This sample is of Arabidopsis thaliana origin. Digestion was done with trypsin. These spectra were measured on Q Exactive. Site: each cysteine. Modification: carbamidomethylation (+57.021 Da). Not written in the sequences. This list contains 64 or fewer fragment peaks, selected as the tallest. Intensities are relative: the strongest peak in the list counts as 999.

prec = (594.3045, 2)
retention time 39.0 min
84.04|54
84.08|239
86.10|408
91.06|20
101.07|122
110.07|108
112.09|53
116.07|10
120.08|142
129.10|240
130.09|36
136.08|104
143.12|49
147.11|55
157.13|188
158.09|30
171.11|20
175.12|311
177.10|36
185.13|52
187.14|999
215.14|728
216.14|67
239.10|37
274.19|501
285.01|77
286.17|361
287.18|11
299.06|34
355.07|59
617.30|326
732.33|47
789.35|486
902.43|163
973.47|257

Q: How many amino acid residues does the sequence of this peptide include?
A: The peptide is 12 residues long.

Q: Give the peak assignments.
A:
L/I immonium 86.10
R-NH3 immonium 112.09
int IG-CO 143.12
int LA-CO 157.13
y1-NH3 158.09
int IG 171.11
y1 175.12
int LA 185.13
a2 187.14
b2 215.14
y2 274.19
y6 617.30
y7 732.33
y8 789.35
y9 902.43
y10 973.47

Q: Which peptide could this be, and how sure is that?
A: TLAIGDGGNDVR (99%)

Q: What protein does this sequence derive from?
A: Phospholipid-transporting ATPase 2 (ALA2, P98205), residues 747 to 758 (other genes whose proteins hold it: 2).

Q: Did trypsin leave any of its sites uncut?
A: Count: 0.

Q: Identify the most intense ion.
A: Identity of m/z 187.14: a2 - the first 2 residues (TL), charge 1+, minus CO.